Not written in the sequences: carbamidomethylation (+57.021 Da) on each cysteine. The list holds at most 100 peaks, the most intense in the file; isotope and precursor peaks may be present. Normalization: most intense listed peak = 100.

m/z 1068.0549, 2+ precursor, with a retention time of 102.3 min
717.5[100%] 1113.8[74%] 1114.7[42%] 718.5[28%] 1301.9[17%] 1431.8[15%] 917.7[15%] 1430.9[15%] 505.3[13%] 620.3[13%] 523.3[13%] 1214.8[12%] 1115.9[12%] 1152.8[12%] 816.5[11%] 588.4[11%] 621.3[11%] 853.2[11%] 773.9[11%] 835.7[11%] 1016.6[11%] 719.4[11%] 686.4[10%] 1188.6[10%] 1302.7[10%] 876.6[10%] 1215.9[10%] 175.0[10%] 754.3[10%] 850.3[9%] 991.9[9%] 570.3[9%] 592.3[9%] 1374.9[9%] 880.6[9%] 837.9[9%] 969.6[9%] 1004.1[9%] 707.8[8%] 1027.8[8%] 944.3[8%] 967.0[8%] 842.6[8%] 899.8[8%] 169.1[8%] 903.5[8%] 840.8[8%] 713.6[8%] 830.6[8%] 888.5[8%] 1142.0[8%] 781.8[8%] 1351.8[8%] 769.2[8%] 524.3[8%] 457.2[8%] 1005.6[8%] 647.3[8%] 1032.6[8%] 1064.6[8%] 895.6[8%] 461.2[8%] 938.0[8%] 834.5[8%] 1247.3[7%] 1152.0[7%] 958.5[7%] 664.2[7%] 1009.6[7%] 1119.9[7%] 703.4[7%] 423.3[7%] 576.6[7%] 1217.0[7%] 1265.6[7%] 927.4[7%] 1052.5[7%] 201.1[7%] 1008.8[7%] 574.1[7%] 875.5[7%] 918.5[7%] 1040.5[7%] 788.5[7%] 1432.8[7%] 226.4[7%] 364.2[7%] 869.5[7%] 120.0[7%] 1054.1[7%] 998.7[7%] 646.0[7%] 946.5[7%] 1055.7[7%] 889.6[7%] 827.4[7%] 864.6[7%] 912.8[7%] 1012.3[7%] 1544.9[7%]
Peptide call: DLSEFLESTPVSLPPPPGPR, 99%
Formula: C97H151N23O31
Intensity explained: 43%
Backbone bonds with an ion: 12 of 19
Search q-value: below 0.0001
Fragment matches:
- y1, 175.0
- a2, 201.1
- y5-H2O, 505.3
- y5, 523.3
- b5, 592.3
- y6, 620.3
- y7, 717.5
- y7 M+1, 718.5
- b7-H2O, 816.5
- y8, 830.6
- b7, 834.5
- b8-H2O, 903.5
- y9, 917.7
- y9 M+1, 918.5
- y10-H2O, 998.7
- y10, 1016.6
- y11, 1113.8
- y11 M+1, 1114.7
- y12, 1214.8
- y12 M+1, 1215.9
- y13, 1301.9
- y13 M+1, 1302.7
- y14, 1430.9
- y14 M+1, 1431.8

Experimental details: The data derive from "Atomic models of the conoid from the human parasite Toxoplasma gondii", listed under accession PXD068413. Taxon: Toxoplasma gondii. Protein digestion was performed with trypsin. The measurements were made on Orbitrap Eclipse. Fragment m/z values are accurate only to about 0.5.